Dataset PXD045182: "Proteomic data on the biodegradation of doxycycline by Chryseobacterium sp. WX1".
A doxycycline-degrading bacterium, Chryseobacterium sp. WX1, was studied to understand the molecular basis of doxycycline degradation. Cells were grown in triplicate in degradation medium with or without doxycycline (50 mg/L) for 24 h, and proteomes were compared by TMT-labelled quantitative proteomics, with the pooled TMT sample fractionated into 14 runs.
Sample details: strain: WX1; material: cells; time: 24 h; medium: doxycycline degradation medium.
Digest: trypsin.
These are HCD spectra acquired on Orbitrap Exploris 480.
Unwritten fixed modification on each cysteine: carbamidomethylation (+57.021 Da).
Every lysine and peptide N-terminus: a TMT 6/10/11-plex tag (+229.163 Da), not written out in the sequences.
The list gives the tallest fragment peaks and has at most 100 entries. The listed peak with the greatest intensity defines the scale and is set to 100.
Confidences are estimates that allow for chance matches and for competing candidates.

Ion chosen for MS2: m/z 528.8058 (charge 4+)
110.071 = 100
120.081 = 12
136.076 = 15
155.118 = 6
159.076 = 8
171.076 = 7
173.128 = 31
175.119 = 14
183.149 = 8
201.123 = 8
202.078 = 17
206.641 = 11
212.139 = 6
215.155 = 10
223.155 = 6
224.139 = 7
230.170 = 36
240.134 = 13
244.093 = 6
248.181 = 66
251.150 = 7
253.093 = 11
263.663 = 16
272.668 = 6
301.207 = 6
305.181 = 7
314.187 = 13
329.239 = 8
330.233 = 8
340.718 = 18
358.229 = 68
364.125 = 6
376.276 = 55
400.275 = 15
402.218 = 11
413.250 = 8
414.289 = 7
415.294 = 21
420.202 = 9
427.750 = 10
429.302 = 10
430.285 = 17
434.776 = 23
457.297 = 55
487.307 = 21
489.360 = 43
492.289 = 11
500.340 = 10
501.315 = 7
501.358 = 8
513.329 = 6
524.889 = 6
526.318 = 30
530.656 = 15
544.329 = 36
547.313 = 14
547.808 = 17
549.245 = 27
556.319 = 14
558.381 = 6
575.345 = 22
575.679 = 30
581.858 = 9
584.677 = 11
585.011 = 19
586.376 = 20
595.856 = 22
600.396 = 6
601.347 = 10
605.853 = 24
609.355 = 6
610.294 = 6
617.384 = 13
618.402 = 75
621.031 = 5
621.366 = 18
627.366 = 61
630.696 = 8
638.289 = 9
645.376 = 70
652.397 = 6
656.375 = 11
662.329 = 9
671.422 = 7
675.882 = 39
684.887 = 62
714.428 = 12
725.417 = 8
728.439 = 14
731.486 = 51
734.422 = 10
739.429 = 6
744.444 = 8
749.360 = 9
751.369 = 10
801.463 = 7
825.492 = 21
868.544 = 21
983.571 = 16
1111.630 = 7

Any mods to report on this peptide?
Nope.

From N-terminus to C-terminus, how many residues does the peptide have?
15 residues in total.

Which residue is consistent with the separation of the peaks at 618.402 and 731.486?
A difference of 113.084 is observed; it matches leucine or isoleucine (L/I), residue mass 113.084.

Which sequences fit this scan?
QVSTVGTVQDHLEIK (99%)

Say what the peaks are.
y1 376.276
y2 489.360
y3 618.402
y4 731.486
y5 868.544
y5²⁺ 434.776
y6 983.571
y6²⁺ 492.289
y7 1111.630
y7²⁺ 556.319
y8²⁺ 605.853
y9²⁺ 656.375
y10²⁺ 684.887
y11²⁺ 734.422
b1 358.229
b2 457.297
b3 544.329
b4 645.376
b5 744.444
b6 801.463
y3-H2O 600.396
y7-H2O²⁺ 547.313
y7-NH3²⁺ 547.808
y10-H2O²⁺ 675.882
y11-H2O²⁺ 725.417
b3-H2O 526.318
b4-H2O 627.366
a1 330.233
a2 429.302
a4 617.384
int GT 159.076
int TV-CO 173.128
int TV 201.123
int HL-CO 223.155
int QD 244.093
int HL 251.150
int DH 253.093
H immonium 110.071
whole tag 230.170

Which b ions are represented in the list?
b1, b2, b3, b4, b5 and b6.